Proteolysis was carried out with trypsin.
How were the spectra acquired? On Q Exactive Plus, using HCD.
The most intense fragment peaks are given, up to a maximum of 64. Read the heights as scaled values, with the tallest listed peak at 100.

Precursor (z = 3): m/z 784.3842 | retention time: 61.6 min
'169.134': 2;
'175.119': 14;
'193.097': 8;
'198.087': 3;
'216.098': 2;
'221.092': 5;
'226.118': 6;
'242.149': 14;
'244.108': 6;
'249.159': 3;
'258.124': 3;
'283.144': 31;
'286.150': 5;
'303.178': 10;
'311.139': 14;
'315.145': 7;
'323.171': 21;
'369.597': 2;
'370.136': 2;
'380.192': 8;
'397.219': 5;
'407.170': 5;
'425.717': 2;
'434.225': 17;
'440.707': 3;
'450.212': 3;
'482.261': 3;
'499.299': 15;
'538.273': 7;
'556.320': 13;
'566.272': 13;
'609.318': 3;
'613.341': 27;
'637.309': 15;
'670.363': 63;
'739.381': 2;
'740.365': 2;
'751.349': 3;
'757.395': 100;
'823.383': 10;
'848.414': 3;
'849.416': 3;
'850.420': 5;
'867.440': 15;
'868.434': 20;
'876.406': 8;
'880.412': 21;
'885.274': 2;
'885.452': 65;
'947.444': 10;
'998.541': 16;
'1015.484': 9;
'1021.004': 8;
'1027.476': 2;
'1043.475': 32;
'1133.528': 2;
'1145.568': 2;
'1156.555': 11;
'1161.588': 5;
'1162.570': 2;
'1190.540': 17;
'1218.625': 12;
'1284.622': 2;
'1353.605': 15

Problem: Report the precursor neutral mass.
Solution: The m/z less the proton mass (1.00728), all multiplied by 3, is 2350.131 Da.

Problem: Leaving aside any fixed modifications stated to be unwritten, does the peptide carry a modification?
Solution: No, none to report.

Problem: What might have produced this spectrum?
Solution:
1. FYPPQGWAWGYIQSGGGPVQR (near certain, 99%)

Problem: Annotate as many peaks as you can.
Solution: y8 at 757.395, y9 at 885.452, y7 at 670.363, a2 at 283.144, y6 at 613.341, int. PPQ at 323.171, y9-NH3 at 868.434, y9-H2O++ at 434.225, b10 at 1190.540, y10 at 998.541, y4 at 499.299, y9-H2O at 867.440, b11 at 1353.605, int. PPQGWA at 637.309, int. IQ at 242.149, b2 at 311.139, y1 at 175.119, int. PPQGW at 566.272, y5 at 556.320, y12 at 1218.625, b8 at 947.444, y2 at 303.178, int. GY-CO at 193.097, y19++ at 1021.004, a3 at 380.192, b7 at 876.406, int. GWA at 315.145, int. GW at 244.108, int. PQ at 226.118, int. GY at 221.092, int. WGY at 407.170, y11 at 1161.588, y2-NH3 at 286.150, int. QS-H2O at 198.087, int. WA at 258.124, a7 isotope at 849.416, a7 at 848.414, int. QS at 216.098, b9 at 1133.528, y8-H2O at 739.381, y8-NH3 at 740.365